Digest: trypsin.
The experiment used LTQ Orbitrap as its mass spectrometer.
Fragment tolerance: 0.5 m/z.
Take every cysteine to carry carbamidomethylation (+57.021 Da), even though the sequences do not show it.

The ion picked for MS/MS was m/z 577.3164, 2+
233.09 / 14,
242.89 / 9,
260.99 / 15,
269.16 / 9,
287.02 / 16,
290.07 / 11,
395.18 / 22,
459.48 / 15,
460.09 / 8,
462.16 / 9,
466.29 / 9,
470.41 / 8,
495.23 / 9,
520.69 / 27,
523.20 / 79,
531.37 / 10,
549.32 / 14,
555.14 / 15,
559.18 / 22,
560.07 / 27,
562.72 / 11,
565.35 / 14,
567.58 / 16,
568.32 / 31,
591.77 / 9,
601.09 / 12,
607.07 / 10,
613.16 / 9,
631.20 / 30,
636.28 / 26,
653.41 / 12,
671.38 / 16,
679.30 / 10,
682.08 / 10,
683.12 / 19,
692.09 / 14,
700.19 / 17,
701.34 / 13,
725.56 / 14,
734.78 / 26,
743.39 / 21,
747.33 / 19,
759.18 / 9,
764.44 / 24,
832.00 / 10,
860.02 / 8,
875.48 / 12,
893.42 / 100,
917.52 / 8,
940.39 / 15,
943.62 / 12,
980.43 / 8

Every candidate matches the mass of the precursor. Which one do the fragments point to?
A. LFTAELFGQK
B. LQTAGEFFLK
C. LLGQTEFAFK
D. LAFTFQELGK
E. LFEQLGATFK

E, sequence LFEQLGATFK. Matched b and y ions by option: 4 for A, 3 for B, 2 for C, 1 for D and 11 for E.

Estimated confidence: 0.99
Ion assignments: {"893.42": "y8", "523.20": "y5", "568.32": "prec-H2O++", "631.20": "b5", "520.69": "y9++", "636.28": "y6", "764.44": "y7", "395.18": "y3", "747.33": "y7-NH3", "260.99": "b2", "233.09": "a2", "613.16": "b5-H2O", "466.29": "y4"}